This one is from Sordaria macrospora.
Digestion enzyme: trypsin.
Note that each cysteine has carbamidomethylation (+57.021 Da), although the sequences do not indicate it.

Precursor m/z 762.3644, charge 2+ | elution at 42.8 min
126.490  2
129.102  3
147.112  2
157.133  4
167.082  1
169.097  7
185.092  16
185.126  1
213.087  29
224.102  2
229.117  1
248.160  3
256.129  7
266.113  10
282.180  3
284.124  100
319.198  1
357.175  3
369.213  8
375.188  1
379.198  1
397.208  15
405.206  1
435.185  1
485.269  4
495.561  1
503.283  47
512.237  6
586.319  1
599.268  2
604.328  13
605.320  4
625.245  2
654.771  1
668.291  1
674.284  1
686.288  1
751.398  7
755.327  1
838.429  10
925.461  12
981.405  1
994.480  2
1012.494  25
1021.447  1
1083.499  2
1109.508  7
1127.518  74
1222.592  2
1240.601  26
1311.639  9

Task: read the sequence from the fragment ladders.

In neutral form, the 2+ precursor at m/z 762.3644 has a mass of 1522.714 Da.

From a start of water plus a proton (19.018), the y ions read from the C-terminal end:
y1 147.112: +128.094 = K
y2 248.160: +101.048 = T
y3 319.198: +71.038 = A
y5 503.283: +184.085 = a gap that fits P + S (order open)
y6 604.328: +101.045 = T
y7 751.398: +147.070 = F
y8 838.429: +87.031 = S
y9 925.461: +87.032 = S
y10 1012.494: +87.033 = S
y11 1127.518: +115.024 = D
y12 1240.601: +113.083 = L/I
y13 1311.639: +71.038 = A
Last y ion to whole peptide (MH+): 212.08 = a gap that fits D + P (order open)

Reading the b ions from the N-terminus, with a proton (1.007) as the start:
b2 213.087: +212.080 = a gap that fits D + P (order open)
b3 284.124: +71.037 = A
b4 397.208: +113.084 = L/I
b5 512.237: +115.029 = D
b6 599.268: +87.031 = S
b? 1021.447: +422.179 = a gap, not read here

From these steps alone: [212.080 Da]ALDSSSFT[184.085 Da]ATK. L stands for leucine or isoleucine, which have the same mass.

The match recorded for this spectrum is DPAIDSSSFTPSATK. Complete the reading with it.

Gap 212.080 -> DP (212.080)
Gap 184.085 -> PS (184.085)
Total: 1522.715 Da calculated, 1522.714 Da from the precursor.

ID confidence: 99%
What each peak is:
- 129.102: y1-18
- 147.112: y1
- 157.133: AI-28 internal
- 169.097: PA internal
- 185.092: a2
- 185.126: AI internal
- 213.087: b2
- 229.117: ID internal
- 248.160: y2
- 256.129: a3
- 266.113: b3-18
- 282.180: PAI internal
- 284.124: b3
- 319.198: y3
- 357.175: TPSA internal
- 369.213: a4
- 379.198: b4-18
- 397.208: b4
- 485.269: y5-18
- 503.283: y5
- 512.237: b5
- 586.319: y6-18
- 599.268: b6
- 604.328: y6
- 668.291: b7-18
- 751.398: y7
- 755.327: b8-18
- 838.429: y8
- 925.461: y9
- 994.480: y10-18
- 1012.494: y10
- 1021.447: b10
- 1109.508: y11-18
- 1127.518: y11
- 1222.592: y12-18
- 1240.601: y12
- 1311.639: y13